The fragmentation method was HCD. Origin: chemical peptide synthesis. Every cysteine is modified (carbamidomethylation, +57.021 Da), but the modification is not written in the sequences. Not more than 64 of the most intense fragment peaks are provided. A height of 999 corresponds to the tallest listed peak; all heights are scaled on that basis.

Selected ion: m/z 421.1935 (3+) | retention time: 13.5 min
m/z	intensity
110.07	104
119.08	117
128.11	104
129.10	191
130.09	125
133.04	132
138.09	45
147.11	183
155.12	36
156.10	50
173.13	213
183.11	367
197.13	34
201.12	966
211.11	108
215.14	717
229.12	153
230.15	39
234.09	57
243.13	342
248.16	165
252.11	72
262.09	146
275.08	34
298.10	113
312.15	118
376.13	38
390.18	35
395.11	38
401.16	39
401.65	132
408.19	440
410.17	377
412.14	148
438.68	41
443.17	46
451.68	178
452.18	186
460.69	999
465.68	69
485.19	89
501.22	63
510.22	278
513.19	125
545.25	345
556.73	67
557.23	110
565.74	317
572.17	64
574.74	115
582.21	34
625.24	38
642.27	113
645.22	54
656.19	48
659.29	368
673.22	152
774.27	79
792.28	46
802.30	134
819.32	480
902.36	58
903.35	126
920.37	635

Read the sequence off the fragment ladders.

With m/z 421.1935 and charge 3+, the precursor has a neutral mass of 1260.559 Da.

y series from the C-terminal end, starting value H2O + H+ (19.018):
y1 147.11: +128.09 = K
y2 248.16: +101.05 = T
y3 408.19: +160.03 = C(+57.02)
y4 545.25: +137.06 = H
y5 659.29: +114.04 = N
y6 819.32: +160.03 = C(+57.02)
y7 920.37: +101.05 = T
Between the last y ion and the whole peptide (MH+): 341.20 = a stretch of undetermined residues

So far the sequence reads [341.20]TCNHCTK, with masses in place of the unread parts.

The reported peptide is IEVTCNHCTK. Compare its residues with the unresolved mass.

341.20 = IEV (calculated 341.195)
Its calculated mass is 1260.559 Da, and the precursor gives 1260.559.

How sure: 99%
Assigned peaks:
- 110.07: imm(H)
- 129.10: y1-H2O
- 130.09: y1-NH3
- 133.04: imm(C(cam))
- 147.11: y1
- 173.13: int(VT-CO)
- 183.11: int(VT-H2O)
- 201.12: int(VT)
- 211.11: int(EV-H2O)
- 215.14: a2
- 229.12: int(EV)
- 230.15: y2-H2O
- 234.09: int(TC-CO)
- 243.13: b2
- 248.16: y2
- 252.11: int(NH)
- 262.09: int(TC)
- 275.08: int(CN)
- 298.10: int(HC)
- 376.13: int(TCN)
- 390.18: y3-H2O
- 401.16: y6-H2O++
- 401.65: y6-NH3++
- 408.19: y3
- 410.17: y6++
- 412.14: int(CNH)
- 451.68: y7-H2O++
- 452.18: y7-NH3++
- 460.69: y7++
- 501.22: y8-H2O++
- 510.22: y8++
- 513.19: int(TCNH)
- 545.25: y4
- 565.74: y9-H2O++
- 572.17: int(CNHC)
- 574.74: y9++
- 642.27: y5-NH3
- 659.29: y5
- 802.30: y6-NH3
- 819.32: y6
- 902.36: y7-H2O
- 903.35: y7-NH3
- 920.37: y7